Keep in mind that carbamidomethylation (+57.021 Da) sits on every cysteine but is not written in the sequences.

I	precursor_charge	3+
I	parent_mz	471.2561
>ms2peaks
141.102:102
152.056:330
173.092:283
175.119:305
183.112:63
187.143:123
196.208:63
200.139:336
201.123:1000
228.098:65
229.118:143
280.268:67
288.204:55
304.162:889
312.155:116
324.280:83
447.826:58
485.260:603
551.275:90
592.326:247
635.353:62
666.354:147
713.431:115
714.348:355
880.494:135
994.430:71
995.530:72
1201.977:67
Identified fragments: y1 +R at 175.119 | y2 +E at 304.162 | y8++ at 485.260 | y10++ +TI at 592.326 | b2 +DL at 229.118 | b8 at 880.494 | b3-H2O at 312.155 | a2 at 201.123 | internal-PSRPLD at 666.354
Peptide matches:
* DLTIPSRPLDER (90%)
PTMs: none | Elemental formula: C60H102N18O21 | Calculated mass: 1410.7467 Da | Bond coverage: 5 of 11 | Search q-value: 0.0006 | Protein: Tat-binding homolog 7 (lex-1, P54816) | Residues: 659-670 | Neutral mass: 1410.746 Da | Residues whose order the peaks leave open: D1-L2, T3-I4, P5-P8, L9-D10

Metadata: The origin of the sample is Caenorhabditis elegans. Experimental condition: material: whole worm lysate, RNA bait pulldown; time: gravid adult; medium: NGM plates with E. coli HB101. Protein cleavage by trypsin. Source instrument: Q Exactive. Fragment m/z values are singly charged equivalents where a charge could be assigned, and as recorded otherwise.